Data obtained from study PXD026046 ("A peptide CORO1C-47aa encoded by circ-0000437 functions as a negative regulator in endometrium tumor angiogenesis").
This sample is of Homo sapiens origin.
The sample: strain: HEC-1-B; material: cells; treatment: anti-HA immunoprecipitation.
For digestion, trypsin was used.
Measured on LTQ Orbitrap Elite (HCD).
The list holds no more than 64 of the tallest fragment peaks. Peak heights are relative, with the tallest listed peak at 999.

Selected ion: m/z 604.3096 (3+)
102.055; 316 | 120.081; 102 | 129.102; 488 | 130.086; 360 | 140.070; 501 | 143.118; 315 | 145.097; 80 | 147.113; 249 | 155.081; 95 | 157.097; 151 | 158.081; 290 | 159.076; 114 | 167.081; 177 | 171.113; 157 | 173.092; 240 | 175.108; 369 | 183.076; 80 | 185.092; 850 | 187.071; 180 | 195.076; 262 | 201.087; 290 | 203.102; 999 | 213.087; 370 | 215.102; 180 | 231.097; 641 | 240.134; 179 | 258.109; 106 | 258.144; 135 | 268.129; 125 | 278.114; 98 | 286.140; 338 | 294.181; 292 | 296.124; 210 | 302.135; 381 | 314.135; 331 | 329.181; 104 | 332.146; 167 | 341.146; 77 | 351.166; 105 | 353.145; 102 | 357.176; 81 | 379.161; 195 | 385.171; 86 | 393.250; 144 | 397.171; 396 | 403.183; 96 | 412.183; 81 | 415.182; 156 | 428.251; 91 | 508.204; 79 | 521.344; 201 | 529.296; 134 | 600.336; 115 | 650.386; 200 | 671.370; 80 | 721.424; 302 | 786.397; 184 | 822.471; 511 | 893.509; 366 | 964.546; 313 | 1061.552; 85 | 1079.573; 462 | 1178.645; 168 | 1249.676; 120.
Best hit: ETTTEAVDAATAEKVFK [firm, 99%]
Molecular formula: C78H127N19O30 | Calculated mass: 1809.8996 Da | Matched intensity: 69% | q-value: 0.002 | Taxon: Streptococcus sp.
Peaks accounted for: 102.055 [a1] | 120.081 [imm. F] | 129.102 [y1-H2O] | 130.086 [y1-NH3] | 143.118 [int AV-CO] | 145.097 [int AT-CO] | 147.113 [y1] | 155.081 [int AT-H2O] | 159.076 [int DA-CO] | 171.113 [int AV] | 173.092 [int AT] | 183.076 [int EA-H2O] | 187.071 [int DA] | 201.087 [int EA] | 203.102 [a2] | 213.087 [b2-H2O] | 215.102 [int VD] | 231.097 [b2] | 240.134 [int EK-H2O] | 258.109 [int DAA] | 258.144 [int EK] | 286.140 [int AVD] | 294.181 [y2] | 302.135 [int TEA] | 314.135 [b3-H2O] | 329.181 [int AEK] | 332.146 [b3] | 357.176 [int AVDA] | 393.250 [y3] | 403.183 [int TTEA] | 415.182 [b4-H2O] | 428.251 [int AEKV] | 521.344 [y4] | 650.386 [y5] | 721.424 [y6] | 822.471 [y7] | 893.509 [y8] | 964.546 [y9] | 1061.552 [y10-H2O] | 1079.573 [y10] | 1178.645 [y11] | 1249.676 [y12]